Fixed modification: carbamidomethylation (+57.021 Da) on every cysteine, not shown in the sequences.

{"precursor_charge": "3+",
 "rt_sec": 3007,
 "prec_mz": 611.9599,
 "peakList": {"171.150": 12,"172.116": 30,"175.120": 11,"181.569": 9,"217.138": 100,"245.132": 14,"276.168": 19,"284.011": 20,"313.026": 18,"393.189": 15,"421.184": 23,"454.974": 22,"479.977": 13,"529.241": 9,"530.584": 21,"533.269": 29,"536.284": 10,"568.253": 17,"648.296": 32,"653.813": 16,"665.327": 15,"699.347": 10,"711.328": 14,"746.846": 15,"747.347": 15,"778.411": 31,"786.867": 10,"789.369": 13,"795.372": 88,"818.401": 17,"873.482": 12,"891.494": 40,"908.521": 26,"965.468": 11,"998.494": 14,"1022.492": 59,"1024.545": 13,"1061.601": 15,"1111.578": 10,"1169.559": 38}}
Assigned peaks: 175.120 [y1 +R], 276.168 [y2 +T], 533.269 [y4 +QE], 648.296 [y5 +D], 818.401 [y6 +K[+42.0106]], 965.468 [y7 +F], 1022.492 [y8 +G], 1169.559 [y9 +F], 653.813 [y10++ +H], 711.328 [y11++ +D], 746.846 [y12++ +A], 795.372 [y13++ +P], 530.584 [y13+++], 245.132 [b2 +ML], 217.138 [a2], 421.184 [internal PADH], 568.253 [internal PADHF], 747.347 [y12++ M+1]
Rank 1: MLPADHFGFK[+42.0106]DQETR
Estimated probability: 0.99
Modifications: acetylation on K10 | Calculated mass: 1832.8516 Da | Precursor error: +3.4 ppm | Intensity explained: 60% | From protein: Lysine--tRNA ligase, cytoplasmic (KRS1, P15180) | Position in protein: 215-229 | Neutral mass: 1832.858 Da | Termini: one end was not made by the enzyme | Order not shown by the fragments: M1-L2, Q12-E13

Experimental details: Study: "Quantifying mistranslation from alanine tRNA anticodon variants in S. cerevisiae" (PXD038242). Sample origin: Saccharomyces cerevisiae. The sample: material: cells; medium: medium lacking leucine and uracil. Proteins were cut into peptides with trypsin. Recorded with HCD fragmentation (instrument: Orbitrap Eclipse).